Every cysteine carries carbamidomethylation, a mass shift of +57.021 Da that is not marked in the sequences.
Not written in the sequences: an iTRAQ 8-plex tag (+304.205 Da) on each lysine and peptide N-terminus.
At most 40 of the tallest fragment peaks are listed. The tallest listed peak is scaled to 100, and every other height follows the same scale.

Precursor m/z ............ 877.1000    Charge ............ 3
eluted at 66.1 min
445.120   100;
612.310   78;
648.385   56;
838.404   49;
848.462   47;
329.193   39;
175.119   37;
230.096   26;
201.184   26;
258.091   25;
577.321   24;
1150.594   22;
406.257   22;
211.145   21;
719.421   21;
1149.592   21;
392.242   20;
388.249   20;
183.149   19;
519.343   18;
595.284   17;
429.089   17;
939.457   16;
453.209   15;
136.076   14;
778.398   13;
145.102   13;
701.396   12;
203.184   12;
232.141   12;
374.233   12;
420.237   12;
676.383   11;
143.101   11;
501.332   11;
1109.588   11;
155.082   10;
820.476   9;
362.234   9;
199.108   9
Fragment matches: y(1) 175.119; y(3) 329.193; y(6) 612.310; y(8) 838.404; y(9) 939.457; y(11) 1149.592; b(1) 406.257; b(2) 519.343; b(3) 648.385; b(4) 719.421; b(5) 848.462; b(7) 1109.588; y(6)-NH3 595.284; b(2)-H2O 501.332; a(5) 820.476; int PG 155.082; int PL-CO 183.149; int TP 199.108; int PL 211.145; int PC-CO 230.096; int PC 258.091; y(11) M+1 1150.594
Proposed sequence: TLEAEFNNPCPLTPEPGEGPR
Est. probability: 99%
Formula: C107[13C]7H177N30[15N]O38S
Monoisotopic mass: 2628.2797 Da
Protein: Shootin-1 (Shtn1, A0MZ67)
Observed mass: 2628.278 Da

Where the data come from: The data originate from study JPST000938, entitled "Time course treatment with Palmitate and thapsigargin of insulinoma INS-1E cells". Organism: Rattus rattus. Sample details: material: INS-1E insulinoma cells; strain: INS-1E. Digestion enzyme: trypsin. For these measurements the instrument was LTQ Orbitrap Velos and fragmentation was done by HCD.